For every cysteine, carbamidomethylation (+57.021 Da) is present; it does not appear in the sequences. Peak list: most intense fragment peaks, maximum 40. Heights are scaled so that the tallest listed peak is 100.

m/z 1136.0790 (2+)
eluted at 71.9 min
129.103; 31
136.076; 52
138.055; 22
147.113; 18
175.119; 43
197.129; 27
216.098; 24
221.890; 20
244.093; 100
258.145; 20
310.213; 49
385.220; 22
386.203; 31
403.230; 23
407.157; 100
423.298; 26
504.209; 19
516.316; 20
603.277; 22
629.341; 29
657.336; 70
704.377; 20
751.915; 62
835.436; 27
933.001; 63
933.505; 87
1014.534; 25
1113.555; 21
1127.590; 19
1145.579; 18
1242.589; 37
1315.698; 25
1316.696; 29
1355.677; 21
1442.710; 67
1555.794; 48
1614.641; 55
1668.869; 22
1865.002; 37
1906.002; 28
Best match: NEYPVILSIENHCSVIQQK
Est. probability: 99%
Modified residues: only the fixed ones; Calculated monoisotopic mass: 2270.1365 Da; Precursor error: +3.0 ppm; From protein: 1-phosphatidylinositol 4,5-bisphosphate phosphodiesterase eta-2 (PLCH2, O75038); Location: 411-429; Stretches of unproven order: N1-E2, N11-V15
Peak labels: y1 = 147.113, y3 = 403.230, y4 = 516.316, y9 = 1113.555, y10 = 1242.589, y11 = 1355.677, y12 = 1442.710, y13 = 1555.794, y14 = 1668.869, y16 = 1865.002, y16(2+) = 933.001, y17(2+) = 1014.534, b2 = 244.093, b3 = 407.157, b4 = 504.209, b5 = 603.277, y1-18 = 129.103, y2-17 = 258.145, y3-18 = 385.220, y3-17 = 386.203, a2 = 216.098, int PV = 197.129, int PVI = 310.213, int PVIL = 423.298, Imm-Y = 136.076, y16(2+) isotope = 933.505

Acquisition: Sampled organism(s): Homo sapiens. Recorded for this sample: material: bladder tissue; method: LC-MS/MS, Q Exactive HF. Proteins were subjected to digestion with trypsin. Fragmentation was carried out by HCD.